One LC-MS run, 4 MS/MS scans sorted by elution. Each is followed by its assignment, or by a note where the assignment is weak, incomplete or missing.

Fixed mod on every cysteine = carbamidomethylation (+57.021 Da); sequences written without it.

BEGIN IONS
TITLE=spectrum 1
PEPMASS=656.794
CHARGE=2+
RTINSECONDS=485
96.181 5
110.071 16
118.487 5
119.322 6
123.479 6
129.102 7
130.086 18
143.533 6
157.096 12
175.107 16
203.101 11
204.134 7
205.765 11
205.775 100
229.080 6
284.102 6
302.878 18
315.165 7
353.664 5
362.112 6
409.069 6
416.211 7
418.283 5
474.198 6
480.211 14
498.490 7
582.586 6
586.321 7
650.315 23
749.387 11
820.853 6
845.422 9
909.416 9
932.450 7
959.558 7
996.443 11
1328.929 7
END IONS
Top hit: not identified

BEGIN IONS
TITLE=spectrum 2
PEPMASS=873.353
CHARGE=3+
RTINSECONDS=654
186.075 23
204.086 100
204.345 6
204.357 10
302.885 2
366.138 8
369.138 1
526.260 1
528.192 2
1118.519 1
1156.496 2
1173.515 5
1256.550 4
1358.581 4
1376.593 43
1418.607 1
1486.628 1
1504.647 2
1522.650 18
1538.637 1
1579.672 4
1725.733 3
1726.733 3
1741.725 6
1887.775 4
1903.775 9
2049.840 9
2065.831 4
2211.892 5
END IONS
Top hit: unidentified

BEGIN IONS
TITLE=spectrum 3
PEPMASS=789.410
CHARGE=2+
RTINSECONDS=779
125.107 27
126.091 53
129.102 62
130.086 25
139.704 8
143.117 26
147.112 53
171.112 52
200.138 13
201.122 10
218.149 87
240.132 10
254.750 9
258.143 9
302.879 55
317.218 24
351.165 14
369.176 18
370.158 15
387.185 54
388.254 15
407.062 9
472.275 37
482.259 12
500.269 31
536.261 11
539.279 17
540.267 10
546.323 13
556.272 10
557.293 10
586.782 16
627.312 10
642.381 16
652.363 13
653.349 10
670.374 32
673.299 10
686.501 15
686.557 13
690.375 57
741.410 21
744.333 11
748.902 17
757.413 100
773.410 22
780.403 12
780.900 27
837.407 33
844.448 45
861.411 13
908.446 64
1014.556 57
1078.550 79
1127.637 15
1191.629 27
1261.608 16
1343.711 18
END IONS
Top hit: [+42.0106]-KSEIGIAM[+15.9949]GSGTAVAK
Match confidence: almost certain
Ions assigned:
- y1 +K, 147.112
- y2 +A, 218.149
- y3 +V, 317.218
- y4 +A, 388.254
- y6 +GT, 546.323
- y8 +GS, 690.375
- y9 +M[+15.9949], 837.407
- y10 +A, 908.446
- y12 +GI, 1078.550
- y13 +I, 1191.629
- b1 +[+42.0106]-K, 171.112
- b2 +S, 258.143
- b3 +E, 387.185
- b4 +I, 500.269
- b5 +G, 557.293
- b6 +I, 670.374
- b7 +A, 741.410
- b13, 1261.608
- y1-18, 129.102
- y1-17, 130.086
- y2-18, 200.138
- y2-17, 201.122
- y5-17, 472.275
- y9-64, 773.410
- y10-64, 844.448
- y12-64, 1014.556
- y13-64, 1127.637
- y15-64, 1343.711
- b2-18, 240.132
- b3-18, 369.176
- b3-17, 370.158
- b4-18, 482.259
- b5-18, 539.279
- b5-17, 540.267
- b6-18, 652.363
- b6-17, 653.349
- b11-18(2+), 536.261
- b12-18(2+), 586.782
- a1, 143.117
- a6, 642.381
- precursor-64(2+), 757.413
- precursor-18(2+), 780.403
- precursor-17(2+), 780.900

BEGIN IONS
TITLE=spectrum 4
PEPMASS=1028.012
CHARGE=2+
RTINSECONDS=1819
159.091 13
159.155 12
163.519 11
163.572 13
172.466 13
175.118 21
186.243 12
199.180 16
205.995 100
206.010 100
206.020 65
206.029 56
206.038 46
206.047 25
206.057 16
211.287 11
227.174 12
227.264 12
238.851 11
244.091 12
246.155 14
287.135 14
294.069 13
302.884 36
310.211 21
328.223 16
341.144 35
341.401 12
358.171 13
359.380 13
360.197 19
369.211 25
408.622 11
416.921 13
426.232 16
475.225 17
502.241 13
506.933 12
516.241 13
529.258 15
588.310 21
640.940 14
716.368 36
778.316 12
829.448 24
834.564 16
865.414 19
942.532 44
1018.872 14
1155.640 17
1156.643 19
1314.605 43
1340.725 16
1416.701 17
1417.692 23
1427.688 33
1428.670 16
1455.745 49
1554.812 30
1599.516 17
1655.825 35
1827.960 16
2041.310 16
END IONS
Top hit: ATNIEVLSNTFQFTNEAR
Match confidence: more likely than not
Ions assigned:
- y1 +R, 175.118
- y2 +A, 246.155
- y7, 865.414
- y11, 1314.605
- y12 +L, 1427.688
- b3 +ATN, 287.135
- b5 +IE, 529.258
- y3-17, 358.171

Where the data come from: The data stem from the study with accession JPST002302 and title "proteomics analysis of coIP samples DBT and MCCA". The sample was obtained from Mus musculus. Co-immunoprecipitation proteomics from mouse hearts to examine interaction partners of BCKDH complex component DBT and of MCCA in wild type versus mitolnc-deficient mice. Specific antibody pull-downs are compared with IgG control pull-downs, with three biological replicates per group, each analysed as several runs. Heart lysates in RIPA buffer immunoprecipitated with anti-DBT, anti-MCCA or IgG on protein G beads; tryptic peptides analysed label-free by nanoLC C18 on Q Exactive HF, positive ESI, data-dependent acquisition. Conditions of this sample: genotype: wild type; treatment: anti-DBT antibody pull-down. Digestion: trypsin. Fragmentation mode: HCD.